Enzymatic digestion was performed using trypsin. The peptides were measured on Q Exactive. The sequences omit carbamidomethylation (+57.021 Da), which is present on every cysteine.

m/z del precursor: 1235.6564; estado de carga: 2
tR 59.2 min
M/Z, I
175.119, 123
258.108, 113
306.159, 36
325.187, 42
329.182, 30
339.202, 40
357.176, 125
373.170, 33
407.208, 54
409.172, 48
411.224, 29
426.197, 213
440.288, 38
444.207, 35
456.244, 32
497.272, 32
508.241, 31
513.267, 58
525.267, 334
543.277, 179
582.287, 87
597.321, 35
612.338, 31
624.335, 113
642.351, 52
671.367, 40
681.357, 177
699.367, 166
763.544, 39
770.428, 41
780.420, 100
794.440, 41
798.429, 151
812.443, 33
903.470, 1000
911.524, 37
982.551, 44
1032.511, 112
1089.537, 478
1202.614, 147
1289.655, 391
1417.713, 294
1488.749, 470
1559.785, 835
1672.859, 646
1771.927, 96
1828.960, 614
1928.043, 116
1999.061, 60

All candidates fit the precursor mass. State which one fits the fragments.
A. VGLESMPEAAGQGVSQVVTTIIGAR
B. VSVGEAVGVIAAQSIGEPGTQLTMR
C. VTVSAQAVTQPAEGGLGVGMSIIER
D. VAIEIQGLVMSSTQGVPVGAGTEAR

Candidate B, VSVGEAVGVIAAQSIGEPGTQLTMR. The counts of b and y ions that match are 1 for A, 22 for B, 1 for C and 1 for D.

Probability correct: 99%
Fragment matches:
ion	m/z
y1	175.119
GEA internal	258.108
y2	306.159
b4-H2O	325.187
QSI internal	329.182
VGEA internal	357.176
SVGE internal	373.170
y3	407.208
PGTQL internal	497.272
b6-H2O	525.267
b6	543.277
b7-H2O	624.335
b7	642.351
a8	671.367
b8-H2O	681.357
b8	699.367
b9-H2O	780.420
b9	798.429
y8	903.470
b10	911.524
b11	982.551
y9	1032.511
y10	1089.537
y11	1202.614
y12	1289.655
y13	1417.713
y14	1488.749
y15	1559.785
y16	1672.859
y17	1771.927
y18	1828.960
y19	1928.043
y20	1999.061